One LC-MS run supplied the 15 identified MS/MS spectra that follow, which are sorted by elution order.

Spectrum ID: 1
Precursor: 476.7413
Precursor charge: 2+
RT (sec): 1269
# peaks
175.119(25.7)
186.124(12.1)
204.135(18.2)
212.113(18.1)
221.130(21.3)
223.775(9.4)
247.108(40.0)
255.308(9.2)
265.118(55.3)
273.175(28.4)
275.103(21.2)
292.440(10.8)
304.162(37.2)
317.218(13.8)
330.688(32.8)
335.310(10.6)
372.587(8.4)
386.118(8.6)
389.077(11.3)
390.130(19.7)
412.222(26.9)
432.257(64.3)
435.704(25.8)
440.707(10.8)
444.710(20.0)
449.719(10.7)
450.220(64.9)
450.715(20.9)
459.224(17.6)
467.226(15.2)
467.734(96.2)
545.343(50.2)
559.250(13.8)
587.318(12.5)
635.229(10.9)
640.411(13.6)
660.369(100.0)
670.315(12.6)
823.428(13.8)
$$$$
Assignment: EYDLKER
Reliability: very high
Ions assigned:
175.119 → y1 +R
304.162 → y2 +E
432.257 → y3 +K
545.343 → y4 +L
273.175 → y4^2
660.369 → y5 +D
330.688 → y5^2
823.428 → y6 +Y
412.222 → y6^2
275.103 → b2-H2O
390.130 → b3-H2O
265.118 → a2
467.734 → parent-H2O^2

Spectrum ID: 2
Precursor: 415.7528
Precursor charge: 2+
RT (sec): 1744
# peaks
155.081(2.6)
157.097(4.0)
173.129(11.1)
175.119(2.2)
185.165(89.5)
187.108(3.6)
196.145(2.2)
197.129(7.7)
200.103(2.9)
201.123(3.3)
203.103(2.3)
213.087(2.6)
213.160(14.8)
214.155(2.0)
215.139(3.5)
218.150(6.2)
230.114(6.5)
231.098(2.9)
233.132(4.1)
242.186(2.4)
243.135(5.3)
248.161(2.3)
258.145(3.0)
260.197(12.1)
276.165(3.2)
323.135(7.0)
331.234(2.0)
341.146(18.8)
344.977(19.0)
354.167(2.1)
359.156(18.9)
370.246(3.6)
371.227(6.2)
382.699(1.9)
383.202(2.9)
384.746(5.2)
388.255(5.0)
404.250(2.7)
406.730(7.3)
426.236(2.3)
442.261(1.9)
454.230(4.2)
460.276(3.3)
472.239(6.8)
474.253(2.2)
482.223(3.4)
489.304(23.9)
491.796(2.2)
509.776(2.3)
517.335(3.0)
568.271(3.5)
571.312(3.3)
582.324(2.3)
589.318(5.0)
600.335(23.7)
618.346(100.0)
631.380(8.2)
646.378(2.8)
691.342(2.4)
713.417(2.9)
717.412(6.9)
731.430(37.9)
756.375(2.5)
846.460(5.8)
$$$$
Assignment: VIETQIK
Reliability: very high
Ions assigned:
260.197 → y2 +IK
388.255 → y3 +Q
489.304 → y4 +T
618.346 → y5 +E
731.430 → y6 +I
213.160 → b2 +VI
571.312 → b5 +ETQ
242.186 → y2-H2O
370.246 → y3-H2O
371.227 → y3-NH3
600.335 → y5-H2O
713.417 → y6-H2O
185.165 → a2
203.103 → int. ET-CO
213.087 → int. ET-H2O
215.139 → int. IE-CO
230.114 → int. TQ
231.098 → int. ET
243.135 → int. IE
341.146 → int. ETQ-H2O
359.156 → int. ETQ
472.239 → int. IETQ
Likely co-fragmented peptide: VGAATEAELKEK/3 at m/z 415.89, with b2 157.097, y3 404.250, y4 517.335, y5 646.378, y6 717.412, y7 846.460

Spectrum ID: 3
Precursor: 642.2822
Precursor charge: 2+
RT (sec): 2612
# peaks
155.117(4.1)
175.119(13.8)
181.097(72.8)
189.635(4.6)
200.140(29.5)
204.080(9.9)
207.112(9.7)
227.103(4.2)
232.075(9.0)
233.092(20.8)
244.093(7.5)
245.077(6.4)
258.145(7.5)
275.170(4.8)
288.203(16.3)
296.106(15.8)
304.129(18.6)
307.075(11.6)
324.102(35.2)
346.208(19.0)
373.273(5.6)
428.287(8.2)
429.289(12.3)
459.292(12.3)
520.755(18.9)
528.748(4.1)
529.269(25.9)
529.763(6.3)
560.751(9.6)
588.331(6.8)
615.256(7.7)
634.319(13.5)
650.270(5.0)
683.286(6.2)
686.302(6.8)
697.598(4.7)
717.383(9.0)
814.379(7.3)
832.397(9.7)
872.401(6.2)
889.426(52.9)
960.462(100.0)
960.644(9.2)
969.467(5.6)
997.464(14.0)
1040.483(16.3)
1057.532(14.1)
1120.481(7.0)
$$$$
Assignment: YC(+57.02)AGDEELAQK
Reliability: very high
Ions assigned:
275.170 → y2 +QK
346.208 → y3 +A
459.292 → y4 +L
588.331 → y5 +E
717.383 → y6 +E
832.397 → y7 +D
889.426 → y8 +G
960.462 → y9 +A
560.751 → y10^2 +C(+57.02)
324.102 → b2 +YC(+57.02)
258.145 → y2-NH3
872.401 → y8-NH3
296.106 → a2
204.080 → int. C(+57.02)A-CO
232.075 → int. C(+57.02)A
244.093 → int. AGD
245.077 → int. DE

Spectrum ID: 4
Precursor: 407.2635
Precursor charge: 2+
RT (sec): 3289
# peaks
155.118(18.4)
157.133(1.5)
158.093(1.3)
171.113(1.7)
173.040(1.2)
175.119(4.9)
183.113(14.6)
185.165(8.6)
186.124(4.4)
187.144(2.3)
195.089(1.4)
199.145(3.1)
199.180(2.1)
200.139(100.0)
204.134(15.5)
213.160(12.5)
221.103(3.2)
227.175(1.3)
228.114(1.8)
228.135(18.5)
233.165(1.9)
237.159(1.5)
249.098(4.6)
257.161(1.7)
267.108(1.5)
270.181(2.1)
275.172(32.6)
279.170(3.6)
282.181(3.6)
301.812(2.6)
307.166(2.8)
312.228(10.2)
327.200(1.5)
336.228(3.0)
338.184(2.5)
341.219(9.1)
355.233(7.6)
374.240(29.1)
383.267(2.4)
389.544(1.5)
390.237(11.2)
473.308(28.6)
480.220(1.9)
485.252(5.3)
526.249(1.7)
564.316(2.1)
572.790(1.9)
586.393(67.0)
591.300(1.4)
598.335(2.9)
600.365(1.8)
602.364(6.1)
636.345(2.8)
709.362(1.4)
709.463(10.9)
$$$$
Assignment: NILVVAGK
Reliability: very high
Ions assigned:
204.134 → y2 +GK
275.172 → y3 +A
374.240 → y4 +V
473.308 → y5 +V
237.159 → y5^2
586.393 → y6 +L
228.135 → b2 +NI
341.219 → b3 +L
186.124 → y2-H2O
257.161 → y3-H2O
200.139 → a2
171.113 → int. VA
185.165 → int. LV-CO
199.145 → int. VV
199.180 → int. IL-CO
213.160 → int. LV
227.175 → int. IL
270.181 → int. VVA
312.228 → int. LVV
327.200 → int. VVAG
383.267 → int. LVVA

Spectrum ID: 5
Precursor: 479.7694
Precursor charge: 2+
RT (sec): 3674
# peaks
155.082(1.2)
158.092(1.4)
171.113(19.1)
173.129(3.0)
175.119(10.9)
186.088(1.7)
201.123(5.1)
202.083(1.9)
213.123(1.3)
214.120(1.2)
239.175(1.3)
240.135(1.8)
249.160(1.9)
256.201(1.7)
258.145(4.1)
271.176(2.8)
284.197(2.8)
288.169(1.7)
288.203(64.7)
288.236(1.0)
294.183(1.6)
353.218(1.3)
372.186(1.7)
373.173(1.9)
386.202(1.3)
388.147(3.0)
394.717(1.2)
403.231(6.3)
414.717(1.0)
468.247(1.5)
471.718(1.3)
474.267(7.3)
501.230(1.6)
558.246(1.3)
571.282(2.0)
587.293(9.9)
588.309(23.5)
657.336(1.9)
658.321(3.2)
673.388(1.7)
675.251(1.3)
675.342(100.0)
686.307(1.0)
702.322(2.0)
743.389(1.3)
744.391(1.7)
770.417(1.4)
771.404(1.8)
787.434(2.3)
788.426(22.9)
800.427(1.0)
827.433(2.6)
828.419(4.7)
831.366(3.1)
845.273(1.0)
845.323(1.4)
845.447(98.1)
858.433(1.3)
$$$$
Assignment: IGISNADIR
Reliability: very high
Ions assigned:
175.119 → y1 +R
288.203 → y2 +I
403.231 → y3 +D
474.267 → y4 +A
588.309 → y5 +N
675.342 → y6 +S
788.426 → y7 +I
394.717 → y7^2
845.447 → y8 +G
171.113 → b2 +IG
284.197 → b3 +I
158.092 → y1-NH3
271.176 → y2-NH3
386.202 → y3-NH3
571.282 → y5-NH3
657.336 → y6-H2O
658.321 → y6-NH3
770.417 → y7-H2O
771.404 → y7-NH3
827.433 → y8-H2O
828.419 → y8-NH3
414.717 → y8-NH3^2
353.218 → b4-H2O
468.247 → b5-NH3
256.201 → a3
173.129 → int. IS-CO
186.088 → int. NA
201.123 → int. IS
202.083 → int. SN
240.135 → int. GIS-H2O
258.145 → int. GIS
372.186 → int. GISN
388.147 → int. SNAD

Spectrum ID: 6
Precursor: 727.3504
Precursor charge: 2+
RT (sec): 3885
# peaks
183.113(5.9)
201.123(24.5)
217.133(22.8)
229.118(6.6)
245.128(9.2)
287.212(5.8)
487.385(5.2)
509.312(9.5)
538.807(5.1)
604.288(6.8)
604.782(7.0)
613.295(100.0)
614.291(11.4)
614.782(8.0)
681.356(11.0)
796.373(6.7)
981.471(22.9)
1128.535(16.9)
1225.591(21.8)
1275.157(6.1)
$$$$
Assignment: EVPFGQDGDFSKK
Reliability: very high
Ions assigned:
509.312 → y4
681.356 → y6 +GD
796.373 → y7 +D
981.471 → y9 +GQ
1128.535 → y10 +F
1225.591 → y11 +P
613.295 → y11^2
229.118 → b2 +EV
604.288 → y11-H2O^2
604.782 → y11-NH3^2
201.123 → a2
217.133 → int. PF-CO
245.128 → int. PF

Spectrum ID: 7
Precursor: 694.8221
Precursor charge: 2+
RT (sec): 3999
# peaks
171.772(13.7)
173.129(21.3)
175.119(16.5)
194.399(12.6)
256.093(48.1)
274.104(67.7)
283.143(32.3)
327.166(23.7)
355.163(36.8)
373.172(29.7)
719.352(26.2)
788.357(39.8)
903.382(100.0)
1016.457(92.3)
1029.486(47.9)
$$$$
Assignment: GDTVIDGGNSYYK
Reliability: high
Ions assigned:
788.357 → y7
903.382 → y8 +D
1016.457 → y9 +I
274.104 → b3 +GDT
373.172 → b4 +V
256.093 → b3-H2O
355.163 → b4-H2O

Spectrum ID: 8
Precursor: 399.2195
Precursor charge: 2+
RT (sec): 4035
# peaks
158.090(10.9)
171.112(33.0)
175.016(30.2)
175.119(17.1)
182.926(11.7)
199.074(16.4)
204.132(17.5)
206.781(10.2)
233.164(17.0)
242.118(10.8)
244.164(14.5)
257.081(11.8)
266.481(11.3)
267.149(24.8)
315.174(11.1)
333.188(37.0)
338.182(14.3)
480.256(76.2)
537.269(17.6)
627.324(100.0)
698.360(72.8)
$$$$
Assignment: VAFFTGR
Reliability: very high
Ions assigned:
175.119 → y1 +R
333.188 → y3 +TG
480.256 → y4 +F
627.324 → y5 +F
698.360 → y6 +A
171.112 → b2 +VA
158.090 → y1-NH3
315.174 → y3-H2O

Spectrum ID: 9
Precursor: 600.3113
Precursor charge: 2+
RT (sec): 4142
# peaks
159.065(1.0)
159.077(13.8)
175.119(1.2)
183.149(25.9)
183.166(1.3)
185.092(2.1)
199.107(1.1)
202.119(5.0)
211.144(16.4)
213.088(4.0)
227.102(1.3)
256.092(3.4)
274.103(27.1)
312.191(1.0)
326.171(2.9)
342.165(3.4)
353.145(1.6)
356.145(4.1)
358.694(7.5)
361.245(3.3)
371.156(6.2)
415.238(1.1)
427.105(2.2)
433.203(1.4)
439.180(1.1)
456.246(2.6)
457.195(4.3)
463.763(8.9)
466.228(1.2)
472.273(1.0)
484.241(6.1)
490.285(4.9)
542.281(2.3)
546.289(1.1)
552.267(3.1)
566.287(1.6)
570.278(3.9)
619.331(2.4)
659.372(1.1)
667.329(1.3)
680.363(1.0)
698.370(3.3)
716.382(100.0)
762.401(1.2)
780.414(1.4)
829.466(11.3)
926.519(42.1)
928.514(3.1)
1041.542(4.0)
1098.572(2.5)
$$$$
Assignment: TGDPLPEETLK
Reliability: very high
Ions assigned:
361.245 → y3 +TLK
490.285 → y4 +E
619.331 → y5 +E
716.382 → y6 +P
358.694 → y6^2
829.466 → y7 +L
415.238 → y7^2
926.519 → y8 +P
463.763 → y8^2
1041.542 → y9 +D
1098.572 → y10 +G
159.077 → b2 +TG
274.103 → b3 +D
371.156 → b4 +P
484.241 → b5 +L
472.273 → y4-H2O
698.370 → y6-H2O
256.092 → b3-H2O
353.145 → b4-H2O
466.228 → b5-H2O
456.246 → a5
183.149 → int. PL-CO
185.092 → int. DP-CO
199.107 → int. PE-CO
211.144 → int. PL
213.088 → int. DP
227.102 → int. PE
326.171 → int. DPL
356.145 → int. PEE
457.195 → int. PEET
570.278 → int. PEETL
667.329 → int. PLPEET

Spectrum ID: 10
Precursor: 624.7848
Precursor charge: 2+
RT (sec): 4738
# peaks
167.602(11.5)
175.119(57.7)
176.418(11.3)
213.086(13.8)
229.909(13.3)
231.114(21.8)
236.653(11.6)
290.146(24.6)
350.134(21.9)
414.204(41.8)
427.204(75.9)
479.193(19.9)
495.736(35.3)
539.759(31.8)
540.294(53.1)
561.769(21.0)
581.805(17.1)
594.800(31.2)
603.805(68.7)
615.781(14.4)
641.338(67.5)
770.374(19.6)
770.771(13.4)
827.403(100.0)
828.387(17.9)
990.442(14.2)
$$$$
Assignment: (-17.03)-QFYGETIHDR
Reliability: very high
Ions assigned:
175.119 → y1 +R
290.146 → y2 +D
427.204 → y3 +H
540.294 → y4 +I
641.338 → y5 +T
770.374 → y6 +E
827.403 → y7 +G
414.204 → y7^2
495.736 → y8^2 +Y
479.193 → b4
231.114 → a2
615.781 → parent-H2O^2
350.134 → int. YGE

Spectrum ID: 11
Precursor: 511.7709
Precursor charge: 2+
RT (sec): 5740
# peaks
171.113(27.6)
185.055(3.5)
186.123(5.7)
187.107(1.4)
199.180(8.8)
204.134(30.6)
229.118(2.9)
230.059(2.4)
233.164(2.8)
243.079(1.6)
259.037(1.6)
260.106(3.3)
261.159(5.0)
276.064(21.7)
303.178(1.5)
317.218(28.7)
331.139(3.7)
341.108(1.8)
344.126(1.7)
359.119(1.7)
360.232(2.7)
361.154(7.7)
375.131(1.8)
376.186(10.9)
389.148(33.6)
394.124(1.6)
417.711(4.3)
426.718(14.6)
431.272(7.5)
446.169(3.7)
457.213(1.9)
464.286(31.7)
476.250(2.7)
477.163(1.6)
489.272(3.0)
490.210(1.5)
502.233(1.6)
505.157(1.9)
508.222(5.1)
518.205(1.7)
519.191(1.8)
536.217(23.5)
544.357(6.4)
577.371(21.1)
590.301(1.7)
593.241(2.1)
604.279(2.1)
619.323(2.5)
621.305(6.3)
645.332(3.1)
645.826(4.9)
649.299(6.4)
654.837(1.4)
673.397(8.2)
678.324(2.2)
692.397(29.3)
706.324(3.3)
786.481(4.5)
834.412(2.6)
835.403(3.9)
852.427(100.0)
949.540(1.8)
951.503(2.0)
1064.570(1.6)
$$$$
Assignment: AVC(+57.02)DIFLGK
Reliability: very high
Ions assigned:
204.134 → y2 +GK
317.218 → y3 +L
464.286 → y4 +F
577.371 → y5 +I
692.397 → y6 +D
852.427 → y7 +C(+57.02)
426.718 → y7^2
951.503 → y8 +V
476.250 → y8^2
171.113 → b2 +AV
331.139 → b3 +C(+57.02)
446.169 → b4 +D
706.324 → b6 +IF
186.123 → y2-H2O
187.107 → y2-NH3
834.412 → y7-H2O
835.403 → y7-NH3
417.711 → y7-H2O^2
678.324 → a6
229.118 → int. DI
233.164 → int. IF-CO
260.106 → int. VC(+57.02)
261.159 → int. IF
276.064 → int. C(+57.02)D
375.131 → int. VC(+57.02)D
376.186 → int. DIF
389.148 → int. C(+57.02)DI
489.272 → int. DIFL
536.217 → int. C(+57.02)DIF

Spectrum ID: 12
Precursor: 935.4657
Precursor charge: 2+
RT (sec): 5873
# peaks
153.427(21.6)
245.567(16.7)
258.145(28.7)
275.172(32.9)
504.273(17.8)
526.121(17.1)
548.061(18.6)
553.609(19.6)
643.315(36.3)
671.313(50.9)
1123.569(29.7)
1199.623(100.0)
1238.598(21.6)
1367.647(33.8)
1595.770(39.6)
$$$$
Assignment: YLQEHPELIDEIDQK
Reliability: high
Ions assigned:
275.172 → y2 +QK
1199.623 → y10
671.313 → b5
1123.569 → b9
1238.598 → b10 +D
1367.647 → b11 +E
1595.770 → b13 +ID
258.145 → y2-NH3
643.315 → a5

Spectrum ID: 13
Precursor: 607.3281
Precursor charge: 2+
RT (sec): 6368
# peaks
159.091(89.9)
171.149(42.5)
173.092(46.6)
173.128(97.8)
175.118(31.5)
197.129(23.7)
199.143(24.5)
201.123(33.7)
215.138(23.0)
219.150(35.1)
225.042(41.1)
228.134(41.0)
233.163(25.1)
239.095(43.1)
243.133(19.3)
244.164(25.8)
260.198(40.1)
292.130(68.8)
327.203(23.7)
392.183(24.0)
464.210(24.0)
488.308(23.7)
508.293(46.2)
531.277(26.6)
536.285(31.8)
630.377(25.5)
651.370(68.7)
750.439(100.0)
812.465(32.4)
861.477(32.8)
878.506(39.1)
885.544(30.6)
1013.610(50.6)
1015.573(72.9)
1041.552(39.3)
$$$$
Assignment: TAYQVYLDLK
Reliability: very high
Ions assigned:
260.198 → y2 +LK
488.308 → y4 +LD
651.370 → y5 +Y
750.439 → y6 +V
878.506 → y7 +Q
1041.552 → y8 +Y
173.092 → b2 +TA
464.210 → b4 +YQ
861.477 → y7-NH3
392.183 → int. YLD

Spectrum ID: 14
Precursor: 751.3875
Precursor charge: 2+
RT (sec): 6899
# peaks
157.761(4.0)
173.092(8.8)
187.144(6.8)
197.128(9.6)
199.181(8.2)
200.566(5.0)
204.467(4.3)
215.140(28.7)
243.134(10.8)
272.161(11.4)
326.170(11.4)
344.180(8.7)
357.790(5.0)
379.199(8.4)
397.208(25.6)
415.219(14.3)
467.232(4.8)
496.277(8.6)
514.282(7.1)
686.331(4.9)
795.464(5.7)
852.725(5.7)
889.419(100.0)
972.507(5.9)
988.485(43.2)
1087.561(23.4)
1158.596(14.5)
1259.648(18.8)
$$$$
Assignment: EITAVVPYYAYGR
Reliability: high
Ions assigned:
889.419 → y7
988.485 → y8 +V
1087.561 → y9 +V
1158.596 → y10 +A
1259.648 → y11 +T
243.134 → b2 +EI
344.180 → b3 +T
415.219 → b4 +A
514.282 → b5 +V
326.170 → b3-H2O
397.208 → b4-H2O
496.277 → b5-H2O
215.140 → a2
173.092 → int. TA
197.128 → int. VP
272.161 → int. TAV

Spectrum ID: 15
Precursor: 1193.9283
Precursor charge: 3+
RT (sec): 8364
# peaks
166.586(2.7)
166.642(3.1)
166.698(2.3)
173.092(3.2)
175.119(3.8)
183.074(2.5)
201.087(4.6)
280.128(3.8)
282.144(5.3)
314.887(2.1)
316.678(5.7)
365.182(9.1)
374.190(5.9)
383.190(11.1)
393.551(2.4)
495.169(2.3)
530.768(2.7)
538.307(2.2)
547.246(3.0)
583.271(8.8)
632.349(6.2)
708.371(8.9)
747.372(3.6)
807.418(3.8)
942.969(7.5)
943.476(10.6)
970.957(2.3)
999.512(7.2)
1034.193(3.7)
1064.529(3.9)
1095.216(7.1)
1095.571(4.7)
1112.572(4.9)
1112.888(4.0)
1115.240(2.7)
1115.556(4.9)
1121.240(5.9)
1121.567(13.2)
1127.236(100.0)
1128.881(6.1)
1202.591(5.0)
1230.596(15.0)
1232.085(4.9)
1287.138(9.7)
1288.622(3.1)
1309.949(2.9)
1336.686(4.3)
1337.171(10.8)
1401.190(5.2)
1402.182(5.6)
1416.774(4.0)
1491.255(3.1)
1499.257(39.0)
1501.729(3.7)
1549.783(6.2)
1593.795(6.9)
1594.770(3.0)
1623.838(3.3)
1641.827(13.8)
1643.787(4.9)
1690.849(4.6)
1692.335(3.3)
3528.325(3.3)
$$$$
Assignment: EAPPSTPVEVLGFEELPEAGDELIVVDDERTAR
Reliability: high
Ions assigned:
175.119 → y1 +R
632.349 → y5
316.678 → y5^2
747.372 → y6 +D
374.190 → y6^2
530.768 → y9^2 +VVD
708.371 → y12^2 +ELI
942.969 → y17^2
999.512 → y18^2 +L
1230.596 → y22^2
1287.138 → y23^2 +L
1336.686 → y24^2 +V
1401.190 → y25^2 +E
1499.257 → y27^2 +PV
1549.783 → y28^2 +T
1641.827 → y30^2 +PS
1127.236 → y31^3 +P
201.087 → b2 +EA
583.271 → b6
365.182 → y6-H2O^2
183.074 → b2-H2O
280.128 → b3-H2O
173.092 → a2
282.144 → int. PPS
383.190 → int. PPST
943.476 → y17^2 isotope

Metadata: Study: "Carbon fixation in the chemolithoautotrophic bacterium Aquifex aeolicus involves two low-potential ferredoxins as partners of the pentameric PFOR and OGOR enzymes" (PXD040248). organism=Aquifex aeolicus. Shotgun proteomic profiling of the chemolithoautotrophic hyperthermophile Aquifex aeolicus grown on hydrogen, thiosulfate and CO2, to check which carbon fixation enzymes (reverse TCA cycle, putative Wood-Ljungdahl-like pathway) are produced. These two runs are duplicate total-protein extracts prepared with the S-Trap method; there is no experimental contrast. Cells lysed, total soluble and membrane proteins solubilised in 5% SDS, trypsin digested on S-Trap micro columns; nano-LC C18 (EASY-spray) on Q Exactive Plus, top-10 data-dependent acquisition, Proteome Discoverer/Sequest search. Experimental condition: strain: VF5; material: cells; medium: SME mineral medium with H2/CO2 and thiosulfate; time: late exponential phase; extract: soluble fraction. Protein digestion was performed with trypsin. The fragments were produced by HCD.